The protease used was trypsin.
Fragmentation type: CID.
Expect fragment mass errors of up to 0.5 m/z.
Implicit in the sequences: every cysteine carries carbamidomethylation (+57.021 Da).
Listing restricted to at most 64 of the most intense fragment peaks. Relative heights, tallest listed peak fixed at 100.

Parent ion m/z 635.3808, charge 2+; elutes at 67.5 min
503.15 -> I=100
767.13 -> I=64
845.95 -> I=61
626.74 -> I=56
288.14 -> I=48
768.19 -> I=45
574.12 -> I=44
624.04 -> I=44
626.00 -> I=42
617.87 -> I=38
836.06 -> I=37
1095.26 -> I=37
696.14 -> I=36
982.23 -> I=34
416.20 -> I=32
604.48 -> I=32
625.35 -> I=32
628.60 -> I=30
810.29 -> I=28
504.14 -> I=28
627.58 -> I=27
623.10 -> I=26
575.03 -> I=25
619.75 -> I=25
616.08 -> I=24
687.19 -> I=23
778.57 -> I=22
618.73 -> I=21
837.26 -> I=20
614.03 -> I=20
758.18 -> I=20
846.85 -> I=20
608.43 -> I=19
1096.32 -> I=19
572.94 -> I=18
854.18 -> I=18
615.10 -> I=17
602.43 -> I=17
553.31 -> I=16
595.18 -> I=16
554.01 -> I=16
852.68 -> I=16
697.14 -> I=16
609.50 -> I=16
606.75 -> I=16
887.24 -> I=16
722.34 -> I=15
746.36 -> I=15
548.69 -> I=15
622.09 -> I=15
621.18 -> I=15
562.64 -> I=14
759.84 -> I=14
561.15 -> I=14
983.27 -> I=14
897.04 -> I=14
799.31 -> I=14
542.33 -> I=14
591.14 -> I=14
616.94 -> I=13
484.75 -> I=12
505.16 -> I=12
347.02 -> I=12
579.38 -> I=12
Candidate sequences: {"VALVEALASQIR": 0.99}
PTMs: none
Error: +1.4 ppm
Fragment ions: y2 288.14, y3 416.20, y4 503.15, y4 M+1 504.14, y5 574.12, precursor-18(2+) 626.00, y6 687.19, b7 696.14, b7 M+1 697.14, y7 758.18, b8 767.13, b9 854.18, y8 887.24, b10 982.23, b10 M+1 983.27, b11 1095.26, b11 M+1 1096.32